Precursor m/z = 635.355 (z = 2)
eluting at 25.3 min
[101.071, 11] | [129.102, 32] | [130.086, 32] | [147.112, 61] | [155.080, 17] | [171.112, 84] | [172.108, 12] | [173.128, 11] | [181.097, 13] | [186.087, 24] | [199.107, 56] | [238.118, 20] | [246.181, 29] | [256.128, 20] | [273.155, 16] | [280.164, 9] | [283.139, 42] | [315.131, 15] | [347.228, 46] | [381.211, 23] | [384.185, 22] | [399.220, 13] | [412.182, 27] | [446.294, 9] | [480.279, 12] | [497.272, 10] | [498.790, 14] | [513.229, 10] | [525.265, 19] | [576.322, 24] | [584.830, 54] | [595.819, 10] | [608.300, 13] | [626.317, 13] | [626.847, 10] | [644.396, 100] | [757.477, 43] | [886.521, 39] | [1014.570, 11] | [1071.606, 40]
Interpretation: TPGQELPTVTVK (very high)
Modified residues: none | Elemental formula: C56H96N14O19 | Bond coverage: 10 of 11 | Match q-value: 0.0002 | Protein match: Sex hormone-binding globulin (shbg, A0A1S3N6W1) | Position in protein: 269-280 | Taxon: Salmo salar | Precursor neutral mass: 1268.695 Da
Peak labels:
- imm Q, 101.071
- y1-18, 129.102
- y1-17, 130.086
- y1, 147.112
- int. PG, 155.080
- a2, 171.112
- b2-18, 181.097
- int. GQ, 186.087
- b2, 199.107
- b3-18, 238.118
- y2, 246.181
- b3, 256.128
- int. PGQ, 283.139
- int. GQE, 315.131
- y3, 347.228
- b4, 384.185
- int. PTVT, 399.220
- int. PGQE, 412.182
- y4, 446.294
- y9-18^2, 498.790
- b5, 513.229
- int. PGQEL, 525.265
- y11-17^2, 576.322
- y11^2, 584.830
- b6-18, 608.300
- b6, 626.317
- p-17^2, 626.847
- y6, 644.396
- y7, 757.477
- y8, 886.521
- y9, 1014.570
- y10, 1071.606

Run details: The sample was sourced from Salmo salar. Protein digestion was performed with trypsin. Acquired on Q Exactive with HCD.